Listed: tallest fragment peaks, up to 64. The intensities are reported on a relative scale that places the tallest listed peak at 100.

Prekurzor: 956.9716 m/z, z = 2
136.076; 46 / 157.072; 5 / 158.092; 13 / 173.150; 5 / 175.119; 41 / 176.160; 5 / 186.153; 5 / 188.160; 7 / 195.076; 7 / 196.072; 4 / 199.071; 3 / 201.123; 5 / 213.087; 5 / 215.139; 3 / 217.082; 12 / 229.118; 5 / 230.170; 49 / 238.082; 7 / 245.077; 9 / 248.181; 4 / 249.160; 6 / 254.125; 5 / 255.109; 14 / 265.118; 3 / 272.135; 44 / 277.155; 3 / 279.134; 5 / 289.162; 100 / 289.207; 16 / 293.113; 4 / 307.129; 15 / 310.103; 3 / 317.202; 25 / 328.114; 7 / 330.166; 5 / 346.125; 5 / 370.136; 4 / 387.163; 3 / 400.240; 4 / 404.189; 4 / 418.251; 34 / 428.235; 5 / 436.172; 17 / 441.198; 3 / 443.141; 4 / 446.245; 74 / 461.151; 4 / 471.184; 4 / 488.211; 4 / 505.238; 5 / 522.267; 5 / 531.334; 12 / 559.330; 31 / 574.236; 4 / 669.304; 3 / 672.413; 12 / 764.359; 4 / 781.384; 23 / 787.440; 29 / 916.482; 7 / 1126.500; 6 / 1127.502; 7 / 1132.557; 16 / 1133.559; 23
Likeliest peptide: [TMT6plex]-SEILDETDLYTDNR 99%
PTMs: a TMT 6/10/11-plex tag on the N-terminus
Formula: C78[13C]4H130N19[15N]O32
Matched intensity: 79%
Cleavages seen: 11 of 13
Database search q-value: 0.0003
Precursor neutral mass: 1911.929 Da
Identified fragments:
136.076; 46 imm(Y) / 157.072; 5 n/a / 158.092; 13 y_1-NH3+ / 173.150; 5 n/a / 175.119; 41 y_1+ / 176.160; 5 n/a / 186.153; 5 n/a / 188.160; 7 n/a / 195.076; 7 n/a / 196.072; 4 n/a / 199.071; 3 internal-TD-H2O / 201.123; 5 internal-LD-CO / 213.087; 5 n/a / 215.139; 3 n/a / 217.082; 12 internal-TD / 229.118; 5 internal-LD / 230.170; 49 whole tag / 238.082; 7 n/a / 245.077; 9 internal-DE / 248.181; 4 n/a / 249.160; 6 internal-LY-CO / 254.125; 5 n/a / 255.109; 14 n/a / 265.118; 3 internal-YT / 272.135; 44 y_2-NH3+ / 277.155; 3 internal-LY / 279.134; 5 n/a / 289.162; 100 y_2+ / 289.207; 16 a_1+ / 293.113; 4 n/a / 307.129; 15 n/a / 310.103; 3 n/a / 317.202; 25 b_1+ / 328.114; 7 internal-DET-H2O / 330.166; 5 internal-TDL / 346.125; 5 internal-DET / 370.136; 4 n/a / 387.163; 3 y_3-NH3+ / 400.240; 4 n/a / 404.189; 4 y_3+ / 418.251; 34 a_2+ / 428.235; 5 b_2-H2O+ / 436.172; 17 n/a / 441.198; 3 n/a / 443.141; 4 n/a / 446.245; 74 b_2+ / 461.151; 4 internal-DETD / 471.184; 4 n/a / 488.211; 4 y_4-NH3+ / 505.238; 5 y_4+ / 522.267; 5 n/a / 531.334; 12 a_3+ / 559.330; 31 b_3+ / 574.236; 4 n/a / 669.304; 3 n/a / 672.413; 12 b_4+ / 764.359; 4 y_6-NH3+ / 781.384; 23 y_6+ / 787.440; 29 b_5+ / 916.482; 7 b_6+ / 1126.500; 6 y_9+ / 1127.502; 7 y_9+ isotope / 1132.557; 16 b_8+ / 1133.559; 23 n/a

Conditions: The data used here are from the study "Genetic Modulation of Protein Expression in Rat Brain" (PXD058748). The sample analysed here came from Rattus norvegicus. The sample: material: whole brain. Protein cleavage by trypsin. Instrument used: Orbitrap Fusion. Fragmentation used: HCD.